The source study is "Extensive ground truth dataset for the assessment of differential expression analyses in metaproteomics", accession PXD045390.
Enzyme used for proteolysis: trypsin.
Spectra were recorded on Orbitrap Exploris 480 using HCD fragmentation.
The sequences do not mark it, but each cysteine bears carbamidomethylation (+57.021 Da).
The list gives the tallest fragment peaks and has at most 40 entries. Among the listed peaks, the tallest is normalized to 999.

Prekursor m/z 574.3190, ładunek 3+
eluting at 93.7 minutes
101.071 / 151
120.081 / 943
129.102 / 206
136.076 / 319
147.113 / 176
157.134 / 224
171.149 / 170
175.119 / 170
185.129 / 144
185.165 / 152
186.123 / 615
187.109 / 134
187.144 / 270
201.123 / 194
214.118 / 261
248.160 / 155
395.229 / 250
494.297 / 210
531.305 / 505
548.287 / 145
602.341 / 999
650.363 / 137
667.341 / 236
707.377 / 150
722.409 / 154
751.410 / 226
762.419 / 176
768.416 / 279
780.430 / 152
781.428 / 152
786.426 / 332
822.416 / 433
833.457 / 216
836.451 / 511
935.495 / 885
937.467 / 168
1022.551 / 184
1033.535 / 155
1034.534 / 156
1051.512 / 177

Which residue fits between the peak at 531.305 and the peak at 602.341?
It works out to 71.036, which fits alanine (A) (residue mass 71.037).

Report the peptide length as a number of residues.
Its length is 15 residues.

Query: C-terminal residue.
K (lysine).

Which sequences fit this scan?
1. RFLNAPSVNDIVFTK: 0.99

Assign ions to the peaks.
120.081 -> immonium F | 129.102 -> y1-H2O+ | 147.113 -> y1+ | 186.123 -> int VN-CO | 187.109 -> int SV | 214.118 -> int VN | 248.160 -> y2+ | 395.229 -> y3+ | 494.297 -> y4+ | 531.305 -> b4+ | 602.341 -> b5+ | 722.409 -> y6+ | 768.416 -> b7-H2O+ | 786.426 -> b7+ | 836.451 -> y7+ | 1022.551 -> y9+